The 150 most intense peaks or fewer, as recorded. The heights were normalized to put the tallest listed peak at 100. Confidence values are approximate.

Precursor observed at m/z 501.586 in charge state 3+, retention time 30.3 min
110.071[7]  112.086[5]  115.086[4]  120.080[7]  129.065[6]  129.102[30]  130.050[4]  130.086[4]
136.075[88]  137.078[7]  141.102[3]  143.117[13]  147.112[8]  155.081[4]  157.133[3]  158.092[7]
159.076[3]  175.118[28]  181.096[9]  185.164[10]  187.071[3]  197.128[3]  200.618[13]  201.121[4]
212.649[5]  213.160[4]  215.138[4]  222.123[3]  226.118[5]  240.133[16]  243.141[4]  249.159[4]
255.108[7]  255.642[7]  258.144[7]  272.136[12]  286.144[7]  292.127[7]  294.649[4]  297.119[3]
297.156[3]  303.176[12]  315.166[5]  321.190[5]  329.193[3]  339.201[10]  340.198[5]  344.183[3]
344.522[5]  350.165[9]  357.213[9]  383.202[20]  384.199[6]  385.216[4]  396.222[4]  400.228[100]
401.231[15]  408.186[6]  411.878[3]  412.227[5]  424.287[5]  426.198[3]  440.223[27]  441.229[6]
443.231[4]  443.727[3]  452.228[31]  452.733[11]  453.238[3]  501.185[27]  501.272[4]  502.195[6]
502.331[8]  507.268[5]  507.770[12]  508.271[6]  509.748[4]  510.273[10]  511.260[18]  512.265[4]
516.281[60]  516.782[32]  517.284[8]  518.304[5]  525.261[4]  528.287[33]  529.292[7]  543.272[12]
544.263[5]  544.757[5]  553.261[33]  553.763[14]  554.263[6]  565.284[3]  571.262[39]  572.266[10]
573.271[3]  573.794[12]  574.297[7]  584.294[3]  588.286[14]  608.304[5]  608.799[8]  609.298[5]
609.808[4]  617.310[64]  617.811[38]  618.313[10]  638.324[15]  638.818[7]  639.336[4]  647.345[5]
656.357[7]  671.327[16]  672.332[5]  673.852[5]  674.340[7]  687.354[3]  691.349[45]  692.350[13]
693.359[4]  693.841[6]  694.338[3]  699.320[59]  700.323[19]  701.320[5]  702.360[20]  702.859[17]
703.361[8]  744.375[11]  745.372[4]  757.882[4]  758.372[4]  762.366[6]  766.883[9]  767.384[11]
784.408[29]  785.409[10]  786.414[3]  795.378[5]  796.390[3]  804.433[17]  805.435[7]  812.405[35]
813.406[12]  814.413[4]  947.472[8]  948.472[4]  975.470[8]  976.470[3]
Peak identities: 175.12 = y(1) | 303.18 = y(3) | 400.23 = y(4) | 200.62 = y(4)++ | 528.29 = y(5) | 691.35 = y(6) | 804.43 = y(7) | 272.14 = b(2) | 440.22 = b(4) | 571.26 = b(5) | 699.32 = b(6) | 350.17 = b(6)++ | 812.41 = b(7) | 975.47 = b(8) | 158.09 = y(1)-NH3 | 383.20 = y(4)-NH3 | 511.26 = y(5)-NH3 | 255.11 = b(2)-NH3 | 795.38 = b(7)-NH3 | 412.23 = a(4) | 543.27 = a(5) | 671.33 = a(6) | 784.41 = a(7) | 947.47 = a(8) | 129.07 = int GA | 155.08 = int PG | 226.12 = int QP | 292.13 = int YQ | 112.09 = immonium R-NH3 | 136.08 = immonium Y | 137.08 = immonium Y M+1 | 201.12 = y(4)++ M+1 | 401.23 = y(4) M+1 | 441.23 = b(4) M+1 | 512.27 = y(5)-NH3 M+1 | 529.29 = y(5) M+1 | 572.27 = b(5) M+1 | 573.27 = b(5) M+2 | 672.33 = a(6) M+1 | 692.35 = y(6) M+1 | 693.36 = y(6) M+2 | 700.32 = b(6) M+1 | 701.32 = b(6) M+2 | 785.41 = a(7) M+1 | 786.41 = a(7) M+2 | 805.44 = y(7) M+1 | 813.41 = b(7) M+1 | 814.41 = b(7) M+2 | 948.47 = a(8) M+1 | 976.47 = b(8) M+1
Possible identities:
* DRPAMQLYQPGAR (99%)
Modifications: none
Explained intensity: 48%
Cleavages seen: 9 of 12
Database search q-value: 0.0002
Measured neutral mass: 1501.736 Da

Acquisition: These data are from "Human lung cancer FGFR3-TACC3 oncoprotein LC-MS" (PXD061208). The biological material was derived from Homo sapiens. RIPA lysis, anti-FLAG M2 bead immunoprecipitation, FASP trypsin digestion; nanoLC (C18, 60 min gradient) on Orbitrap Exploris 480 with FAIMS (-40/-60 V), DDA HCD, label-free. Recorded for this sample: strain: A549; material: cell lysate immunoprecipitate; genotype: FGFR3 overexpression; extract: anti-FLAG immunoprecipitation. Proteins were subjected to digestion with trypsin. The instrument in this experiment was Orbitrap Exploris 480; ions were fragmented by HCD.